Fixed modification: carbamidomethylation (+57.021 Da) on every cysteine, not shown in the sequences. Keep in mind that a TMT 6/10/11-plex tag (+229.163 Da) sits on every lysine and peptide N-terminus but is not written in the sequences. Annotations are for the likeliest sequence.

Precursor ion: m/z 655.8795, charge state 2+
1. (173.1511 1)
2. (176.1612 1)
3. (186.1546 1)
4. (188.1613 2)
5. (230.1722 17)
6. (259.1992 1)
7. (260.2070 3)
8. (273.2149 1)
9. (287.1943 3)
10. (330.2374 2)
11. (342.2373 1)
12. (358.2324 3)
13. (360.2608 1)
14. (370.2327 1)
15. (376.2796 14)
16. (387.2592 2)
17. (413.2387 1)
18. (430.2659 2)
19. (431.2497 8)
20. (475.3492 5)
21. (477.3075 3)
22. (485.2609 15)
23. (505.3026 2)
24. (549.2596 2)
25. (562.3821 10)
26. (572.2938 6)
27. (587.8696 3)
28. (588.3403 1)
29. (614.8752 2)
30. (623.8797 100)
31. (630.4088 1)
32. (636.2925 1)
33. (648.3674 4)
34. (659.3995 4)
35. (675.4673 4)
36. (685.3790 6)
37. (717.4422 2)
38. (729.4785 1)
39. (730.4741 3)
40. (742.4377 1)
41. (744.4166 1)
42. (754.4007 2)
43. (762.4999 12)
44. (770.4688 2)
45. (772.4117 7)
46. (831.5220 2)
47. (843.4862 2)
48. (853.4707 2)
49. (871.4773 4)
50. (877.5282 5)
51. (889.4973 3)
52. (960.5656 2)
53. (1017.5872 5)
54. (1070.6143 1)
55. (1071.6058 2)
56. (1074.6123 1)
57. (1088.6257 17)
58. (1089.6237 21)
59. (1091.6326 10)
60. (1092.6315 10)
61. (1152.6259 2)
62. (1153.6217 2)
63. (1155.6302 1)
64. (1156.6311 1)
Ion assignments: p-CH4SO(2+) (623.8797), whole tag (230.1722), b3-CH4SO (485.2609), y1 (376.2796), y5 (762.4999), y3 (562.3821), b6-CH4SO (772.4117), b4-CH4SO (572.2938), b5-CH4SO (685.3790), y6 (877.5282), y2 (475.3492), b7-CH4SO (871.4773), y4 (675.4673), b1 (287.1943), b3 (549.2596), y6-H2O(2+) (430.2659), y7-CH4SO (960.5656), b2-CH4SO (370.2327), b4 (636.2925), a1 (259.1992)
Candidates:
- GM(+15.99)DSISVK | secure, 99%
Modifications: oxidation on M2 | Chemical formula: C50[13C]8H101N11[15N]2O18S | Calculated mass: 1309.7317 Da | Precursor mass error: +9.7 ppm | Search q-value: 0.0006 | Measured neutral mass: 1309.744 Da | Stretches of unproven order: none

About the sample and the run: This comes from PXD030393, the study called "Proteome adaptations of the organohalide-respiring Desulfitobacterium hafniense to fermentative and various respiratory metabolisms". Organism: Desulfitobacterium hafniense DCB-2. Sample conditions: strain: DCB-2; material: cells; extract: OFF-Gel peptide fraction; fraction: 06. Protease: trypsin. The measurements used Orbitrap Fusion Lumos as the mass spectrometer and HCD for fragmentation.